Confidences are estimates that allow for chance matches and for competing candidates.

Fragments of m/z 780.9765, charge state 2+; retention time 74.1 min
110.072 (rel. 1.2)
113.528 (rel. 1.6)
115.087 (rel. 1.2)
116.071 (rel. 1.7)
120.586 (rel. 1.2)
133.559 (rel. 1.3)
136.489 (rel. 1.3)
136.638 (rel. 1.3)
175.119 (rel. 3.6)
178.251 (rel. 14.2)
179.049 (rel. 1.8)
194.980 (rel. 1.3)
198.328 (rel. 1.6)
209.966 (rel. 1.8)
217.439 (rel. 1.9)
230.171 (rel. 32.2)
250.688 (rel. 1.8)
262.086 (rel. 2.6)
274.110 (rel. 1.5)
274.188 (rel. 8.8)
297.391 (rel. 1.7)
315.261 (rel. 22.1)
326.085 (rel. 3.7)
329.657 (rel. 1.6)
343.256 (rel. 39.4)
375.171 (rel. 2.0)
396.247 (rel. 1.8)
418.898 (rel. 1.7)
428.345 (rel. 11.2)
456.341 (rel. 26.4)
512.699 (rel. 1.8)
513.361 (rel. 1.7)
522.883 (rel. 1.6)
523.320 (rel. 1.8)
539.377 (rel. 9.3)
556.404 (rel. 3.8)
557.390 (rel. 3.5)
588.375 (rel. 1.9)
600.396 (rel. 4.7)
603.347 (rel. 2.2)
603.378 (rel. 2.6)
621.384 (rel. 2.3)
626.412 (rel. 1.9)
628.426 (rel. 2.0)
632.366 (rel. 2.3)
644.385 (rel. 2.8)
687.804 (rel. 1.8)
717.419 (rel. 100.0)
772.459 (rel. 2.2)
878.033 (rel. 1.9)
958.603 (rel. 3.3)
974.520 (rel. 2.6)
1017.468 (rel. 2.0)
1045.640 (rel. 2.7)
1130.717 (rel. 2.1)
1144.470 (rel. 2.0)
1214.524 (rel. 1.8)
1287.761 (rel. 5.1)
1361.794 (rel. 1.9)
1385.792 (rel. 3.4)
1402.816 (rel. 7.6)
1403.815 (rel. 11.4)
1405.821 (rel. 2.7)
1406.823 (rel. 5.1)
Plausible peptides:
- [+229.1629]-K[+229.1629]ELESLEVR - 90%
Modified residues: a TMT 6/10/11-plex tag on the N-terminus and a TMT 6/10/11-plex tag on K1
Elemental formula: C63[13C]8H123N15[15N]2O21
Monoisotopic mass: 1559.9289 Da
Error: +6.1 ppm
Protein match: Peptide chain release factor 2 (prfB, B8FYY9)
Protein positions: 7-15
Taxon: Desulfitobacterium hafniense
Precursor neutral mass: 1559.938 Da
Order not shown by the fragments: E2-E4, L6-E7
What each peak is: 175.119: y1 +R, 274.188: y2 +V, 603.347: y5 +SLE, 974.520: y8 +ELE, 958.603: b4, 1045.640: b5 +S, 523.320: b5^2, 1287.761: b7 +LE, 644.385: b7^2, 772.459: prec-NH3^2, 230.171: cleaved tag

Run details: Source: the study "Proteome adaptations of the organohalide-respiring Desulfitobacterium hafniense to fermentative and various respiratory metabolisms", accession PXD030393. Sampled organism(s): Desulfitobacterium hafniense DCB-2. Conditions of this sample: strain: DCB-2; material: cells; extract: OFF-Gel peptide fraction; fraction: 03. The enzyme used for digestion was trypsin. Instrument: Orbitrap Fusion Lumos (fragmentation by HCD).